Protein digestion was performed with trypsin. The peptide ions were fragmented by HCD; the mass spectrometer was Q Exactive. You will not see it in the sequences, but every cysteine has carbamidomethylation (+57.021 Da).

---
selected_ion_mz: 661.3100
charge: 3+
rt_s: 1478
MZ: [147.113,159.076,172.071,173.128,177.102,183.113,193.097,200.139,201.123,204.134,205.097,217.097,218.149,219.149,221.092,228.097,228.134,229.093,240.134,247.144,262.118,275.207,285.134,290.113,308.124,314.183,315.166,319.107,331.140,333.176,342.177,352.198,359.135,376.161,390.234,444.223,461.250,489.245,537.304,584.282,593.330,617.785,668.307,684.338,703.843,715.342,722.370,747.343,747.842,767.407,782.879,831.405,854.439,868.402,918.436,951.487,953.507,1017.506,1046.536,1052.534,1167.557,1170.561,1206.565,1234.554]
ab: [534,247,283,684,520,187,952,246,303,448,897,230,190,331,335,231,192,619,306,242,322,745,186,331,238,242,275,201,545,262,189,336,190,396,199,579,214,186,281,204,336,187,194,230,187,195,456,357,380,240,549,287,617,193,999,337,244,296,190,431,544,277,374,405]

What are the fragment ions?
147.11  y1 +K
275.21  y2 +K
390.23  y3 +D
537.30  y4 +F
684.34  y5 +M[+15.9949]
831.41  y6 +F
918.44  y7 +S
1017.51  y8 +V
1234.55  y10 +GC
617.79  y10++
668.31  y11++ +T
747.34  y13++ +GT
205.10  b2 +FG
262.12  b3 +G
376.16  b4 +N
489.25  b5 +L
767.41  y6-CH4SO
854.44  y7-CH4SO
953.51  y8-CH4SO
1170.56  y10-CH4SO
715.34  y13-CH4SO++
359.14  b4-NH3
177.10  a2
461.25  a5
229.09  GGN internal
319.11  TGC internal
342.18  GGNL internal
747.84  y13++ 13C

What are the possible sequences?
FGGNLGTTGCVSFM[+15.9949]FDKK
Conf.: 0.99

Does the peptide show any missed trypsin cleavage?
Count: 1. Location: after K17.

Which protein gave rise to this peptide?
Probable transcriptional regulatory protein Cthe_2075 (Cthe_2075, A3DH53, Acetivibrio thermocellus), residues 120 to 137.